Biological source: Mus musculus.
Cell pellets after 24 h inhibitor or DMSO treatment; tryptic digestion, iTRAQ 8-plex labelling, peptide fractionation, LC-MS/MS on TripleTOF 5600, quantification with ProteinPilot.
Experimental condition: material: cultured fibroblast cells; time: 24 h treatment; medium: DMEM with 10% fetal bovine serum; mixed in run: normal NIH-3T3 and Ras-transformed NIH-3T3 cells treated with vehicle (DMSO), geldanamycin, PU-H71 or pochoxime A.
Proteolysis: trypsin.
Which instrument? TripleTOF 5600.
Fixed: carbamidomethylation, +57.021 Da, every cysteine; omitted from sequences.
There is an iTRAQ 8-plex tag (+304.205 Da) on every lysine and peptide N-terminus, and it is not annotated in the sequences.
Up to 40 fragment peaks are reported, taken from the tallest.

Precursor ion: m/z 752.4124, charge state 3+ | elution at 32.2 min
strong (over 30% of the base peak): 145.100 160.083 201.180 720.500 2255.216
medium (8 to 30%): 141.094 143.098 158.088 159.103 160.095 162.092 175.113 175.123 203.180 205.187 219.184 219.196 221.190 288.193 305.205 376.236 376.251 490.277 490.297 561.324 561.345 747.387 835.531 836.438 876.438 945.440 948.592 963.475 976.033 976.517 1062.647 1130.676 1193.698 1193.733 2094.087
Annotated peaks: {"y(3)+ +KLR": 720.500, "y(4)+ +D": 835.531, "y(6)+ +NL": 1062.647, "y(7)+ +M": 1193.698, "b(1)+ +A": 376.251, "b(2)+ +N": 490.297, "b(3)+ +A": 561.324, "b(5)+ +GE": 747.387, "b(6)+ +E": 876.438, "b(7)+ +S": 963.475, "b(7)-H2O+": 945.440, "p+": 2255.216}
Best candidate: ANAGEESVMNLDKLR (high, 99%)
Mods: only the fixed ones | Chemical formula: C81[13C]14H163N27[15N]2O31S | Precursor mass error: -2.1 ppm | Intensity explained: 37% | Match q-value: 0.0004 | From protein: Succinate dehydrogenase [ubiquinone] flavoprotein subunit, mitochondrial (Sdha, Q8K2B3) | Position in protein: 486-500 | Organism: Mus musculus | Neutral mass: 2254.215 Da | Order not fixed by the main ion series: G4-E5, N10-L11, K13-R15